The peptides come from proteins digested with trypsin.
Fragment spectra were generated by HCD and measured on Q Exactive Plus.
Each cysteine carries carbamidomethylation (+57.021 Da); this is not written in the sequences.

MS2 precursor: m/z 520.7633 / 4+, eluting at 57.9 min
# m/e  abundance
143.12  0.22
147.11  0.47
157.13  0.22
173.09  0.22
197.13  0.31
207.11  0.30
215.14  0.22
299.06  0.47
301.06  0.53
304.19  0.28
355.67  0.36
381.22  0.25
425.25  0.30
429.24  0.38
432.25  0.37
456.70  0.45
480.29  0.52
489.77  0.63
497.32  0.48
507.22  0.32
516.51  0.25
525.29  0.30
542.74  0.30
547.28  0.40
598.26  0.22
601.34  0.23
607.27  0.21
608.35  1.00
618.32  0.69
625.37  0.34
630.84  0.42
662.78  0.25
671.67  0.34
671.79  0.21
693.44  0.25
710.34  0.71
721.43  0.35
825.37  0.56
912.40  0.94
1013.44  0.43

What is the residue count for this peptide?
Residue count: 17.

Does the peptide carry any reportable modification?
None.

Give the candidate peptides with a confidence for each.
QIRVQIEEATSDYDREK
Confidence in the match: 0.99
Next best: none in contention

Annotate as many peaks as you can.
147.11: y1, 173.09: AT internal, 304.19: b5-H2O^2, 355.67: y5^2, 381.22: b3-NH3, 425.25: b7-H2O^2, 432.25: y3, 456.70: y7^2, 480.29: b4-NH3, 489.77: b8-H2O^2, 497.32: b4, 507.22: y8^2, 516.51: precursor-NH3^4, 525.29: b9-H2O^2, 542.74: y9^2, 547.28: y4, 598.26: y10-H2O^2, 607.27: y10^2, 608.35: b5-NH3, 625.37: b5, 662.78: y11-H2O^2, 671.79: y11^2, 710.34: y5, 721.43: b6-NH3, 825.37: y6, 912.40: y7, 1013.44: y8